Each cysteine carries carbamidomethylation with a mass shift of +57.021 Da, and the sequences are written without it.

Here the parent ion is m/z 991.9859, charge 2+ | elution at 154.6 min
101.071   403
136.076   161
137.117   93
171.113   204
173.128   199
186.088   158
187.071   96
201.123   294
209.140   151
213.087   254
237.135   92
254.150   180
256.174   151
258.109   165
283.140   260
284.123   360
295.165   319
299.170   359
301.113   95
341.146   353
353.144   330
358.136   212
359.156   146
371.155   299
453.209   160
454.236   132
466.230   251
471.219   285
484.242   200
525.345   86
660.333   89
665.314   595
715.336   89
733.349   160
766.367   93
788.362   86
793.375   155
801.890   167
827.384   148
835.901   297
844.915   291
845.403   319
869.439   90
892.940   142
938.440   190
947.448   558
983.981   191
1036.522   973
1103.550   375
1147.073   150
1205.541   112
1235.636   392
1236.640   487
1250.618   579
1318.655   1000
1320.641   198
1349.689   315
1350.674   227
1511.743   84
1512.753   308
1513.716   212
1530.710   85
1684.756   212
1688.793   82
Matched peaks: y2 +IY = 295.165, y6 = 665.314, y7 +Q = 793.375, y9 +PG = 947.448, y10 +R = 1103.550, y11 +F = 1250.618, y12 +V = 1349.689, y13 +Y = 1512.753, b2 +LG = 171.113, b3 +Q = 299.170, b5 +GD = 471.219, b7 +YV = 733.349, b9 +FR = 1036.522, b12 +PGQ = 1318.655, b16 = 1688.793, b5-H2O = 453.209, b7-H2O = 715.336, b14-NH3 = 1513.716, b16-H2O 2+ = 835.901, b17-NH3 2+ = 892.940, internal SI-CO = 173.128, internal GQ = 186.088, internal DA = 187.071, internal SI = 201.123, internal PD = 213.087, internal PGQ = 283.140, internal PDA = 284.123, internal QGD = 301.113, internal QPD = 341.146, internal GQGD = 358.136, internal PDAS = 371.155, internal PDASI = 484.242, Imm-Q = 101.071, Imm-Y = 136.076
Assignment: LGQGDYVFRPGQPDASIY (0.99)
Mods: none
Chemical formula: C90H131N23O28
Mass error: +1.9 ppm
Share of listed intensity explained: 66%
Bonds covered: 10 of 17
Species: Homo sapiens
Order taken from the database: L1-G2, G4-D5, P10-G11, P13-S16, I17-Y18

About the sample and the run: The specimen is from Homo sapiens. Fragmentation used: HCD.